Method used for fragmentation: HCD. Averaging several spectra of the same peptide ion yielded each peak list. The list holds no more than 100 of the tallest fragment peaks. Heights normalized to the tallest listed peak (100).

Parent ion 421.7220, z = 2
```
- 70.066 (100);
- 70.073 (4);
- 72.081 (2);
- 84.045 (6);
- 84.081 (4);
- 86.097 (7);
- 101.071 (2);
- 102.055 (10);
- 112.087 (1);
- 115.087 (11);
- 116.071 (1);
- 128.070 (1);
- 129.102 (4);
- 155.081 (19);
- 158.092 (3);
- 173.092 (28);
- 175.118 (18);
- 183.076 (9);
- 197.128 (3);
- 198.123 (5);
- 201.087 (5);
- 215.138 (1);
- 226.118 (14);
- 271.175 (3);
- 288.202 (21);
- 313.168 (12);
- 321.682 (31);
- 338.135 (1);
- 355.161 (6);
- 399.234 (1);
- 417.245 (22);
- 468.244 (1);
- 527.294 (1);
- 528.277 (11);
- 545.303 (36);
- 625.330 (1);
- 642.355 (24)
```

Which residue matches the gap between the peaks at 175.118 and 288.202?
That is a gap of 113.084, so it matches leucine or isoleucine (L/I) (residue mass 113.084).

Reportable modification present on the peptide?
No, nothing to report.

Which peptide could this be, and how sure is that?
EAPQELR
Confidence: 99%
Also possible: none found

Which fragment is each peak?
- 70.066: immonium P
- 84.045: immonium E-H2O
- 86.097: immonium L/I
- 101.071: immonium Q
- 102.055: a1
- 112.087: immonium R-NH3
- 158.092: y1-NH3
- 173.092: a2
- 175.118: y1
- 183.076: b2-H2O
- 198.123: PQ-CO internal
- 201.087: b2
- 226.118: PQ internal
- 271.175: y2-NH3
- 288.202: y2
- 313.168: y5-NH3^2+
- 321.682: y5^2+
- 355.161: PQE internal
- 399.234: y3-H2O
- 417.245: y3
- 468.244: PQEL internal
- 527.294: y4-H2O
- 528.277: y4-NH3
- 545.303: y4
- 625.330: y5-NH3
- 642.355: y5

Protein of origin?
Sialoadhesin (Siglec1, Q62230), residues 352 to 358.

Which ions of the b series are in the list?
b2.